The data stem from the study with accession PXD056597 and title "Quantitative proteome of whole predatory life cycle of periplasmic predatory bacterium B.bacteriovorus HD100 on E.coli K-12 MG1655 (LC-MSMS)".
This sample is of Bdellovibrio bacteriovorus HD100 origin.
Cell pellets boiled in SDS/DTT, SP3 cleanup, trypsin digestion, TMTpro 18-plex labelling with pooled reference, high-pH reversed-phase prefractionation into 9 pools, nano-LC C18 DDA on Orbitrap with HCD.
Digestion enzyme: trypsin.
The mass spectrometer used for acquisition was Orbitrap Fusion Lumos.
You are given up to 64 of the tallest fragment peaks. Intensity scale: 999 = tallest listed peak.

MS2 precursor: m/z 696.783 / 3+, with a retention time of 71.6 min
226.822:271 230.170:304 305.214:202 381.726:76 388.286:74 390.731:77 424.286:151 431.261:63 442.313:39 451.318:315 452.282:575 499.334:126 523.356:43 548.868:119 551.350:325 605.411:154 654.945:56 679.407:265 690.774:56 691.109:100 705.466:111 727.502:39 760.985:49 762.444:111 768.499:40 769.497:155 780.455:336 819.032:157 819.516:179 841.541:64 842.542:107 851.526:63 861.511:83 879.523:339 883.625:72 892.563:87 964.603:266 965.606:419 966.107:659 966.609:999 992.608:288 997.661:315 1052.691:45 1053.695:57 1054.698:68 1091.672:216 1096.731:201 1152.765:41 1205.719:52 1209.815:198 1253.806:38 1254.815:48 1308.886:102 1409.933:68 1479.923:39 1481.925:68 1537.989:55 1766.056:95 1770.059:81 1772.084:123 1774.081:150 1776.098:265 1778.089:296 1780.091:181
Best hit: [TMTpro]-FVQTVLVNK[TMTpro]K[TMTpro] (99%)
PTMs: a TMTpro tag on the N-terminus, a TMTpro tag on K9 and a TMTpro tag on K10 | Chemical formula: C79[13C]21H169N17[15N]6O23 | Theoretical neutral mass: 2087.3288 Da | Backbone bonds with an ion: 9 of 9 | From protein: Uncharacterized protein (Bd1906, Q6MLU8) | Position in protein: 105-114 | Observed mass: 2087.327 Da | Order not shown by the fragments: none
Fragment assignments:
452.282,b1
879.523,b5
780.455,b4
551.350,b2
451.318,y1
997.661,y3
992.608,b6
679.407,b3
1091.672,b7
305.214,tag ion
1096.731,y4
1209.815,y5
819.516,b9 2+
819.032,y9 2+
769.497,y8 2+
605.411,y5 2+
424.286,a1
499.334,y3 2+
548.868,y4 2+
705.466,y7 2+
762.444,b4-H2O
1308.886,y6
691.109,parent-NH3 3+
861.511,b5-H2O
883.625,y2
1409.933,y7
851.526,a5
654.945,y6 2+
690.774,parent-H2O 3+
1537.989,y8
1205.719,b8
760.985,y8-NH3 2+
523.356,a2
442.313,y2 2+